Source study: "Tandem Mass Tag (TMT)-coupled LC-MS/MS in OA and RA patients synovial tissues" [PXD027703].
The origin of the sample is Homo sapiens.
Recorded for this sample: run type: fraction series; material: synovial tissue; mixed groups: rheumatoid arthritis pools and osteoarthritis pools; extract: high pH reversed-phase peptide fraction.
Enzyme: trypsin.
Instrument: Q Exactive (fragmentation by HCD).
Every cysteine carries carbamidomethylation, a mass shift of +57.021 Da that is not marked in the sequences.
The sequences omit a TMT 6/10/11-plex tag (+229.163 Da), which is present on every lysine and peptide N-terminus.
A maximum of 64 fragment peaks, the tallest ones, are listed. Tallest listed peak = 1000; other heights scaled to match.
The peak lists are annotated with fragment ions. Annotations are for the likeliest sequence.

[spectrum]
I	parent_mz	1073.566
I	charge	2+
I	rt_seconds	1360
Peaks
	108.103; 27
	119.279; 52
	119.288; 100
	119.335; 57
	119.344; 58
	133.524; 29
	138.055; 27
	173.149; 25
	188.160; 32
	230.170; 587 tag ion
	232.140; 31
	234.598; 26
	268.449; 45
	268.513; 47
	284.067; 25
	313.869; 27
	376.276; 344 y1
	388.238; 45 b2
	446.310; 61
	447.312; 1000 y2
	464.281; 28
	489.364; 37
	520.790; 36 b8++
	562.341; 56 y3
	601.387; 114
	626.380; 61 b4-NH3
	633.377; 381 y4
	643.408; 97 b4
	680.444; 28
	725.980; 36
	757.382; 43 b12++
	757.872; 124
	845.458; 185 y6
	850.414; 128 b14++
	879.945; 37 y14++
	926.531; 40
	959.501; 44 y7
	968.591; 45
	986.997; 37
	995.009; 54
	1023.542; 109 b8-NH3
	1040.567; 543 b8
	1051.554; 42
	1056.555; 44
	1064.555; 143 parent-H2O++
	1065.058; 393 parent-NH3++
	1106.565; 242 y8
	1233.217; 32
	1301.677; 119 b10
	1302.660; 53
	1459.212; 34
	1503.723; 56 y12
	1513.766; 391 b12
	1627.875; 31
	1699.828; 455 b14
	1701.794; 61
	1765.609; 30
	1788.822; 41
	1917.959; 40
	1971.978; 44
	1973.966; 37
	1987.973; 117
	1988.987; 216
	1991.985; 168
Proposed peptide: GTVRPANDFNPDADAK, probability 0.99
Molecular formula: C87[13C]8H150N24[15N]2O30
Monoisotopic mass: 2145.1220 Da
Explained intensity: 71%
Cleavages seen: 9 of 15
Protein: Annexin A6 (ANXA6, P08133)
Taxon: Homo sapiens
Measured neutral mass: 2145.117 Da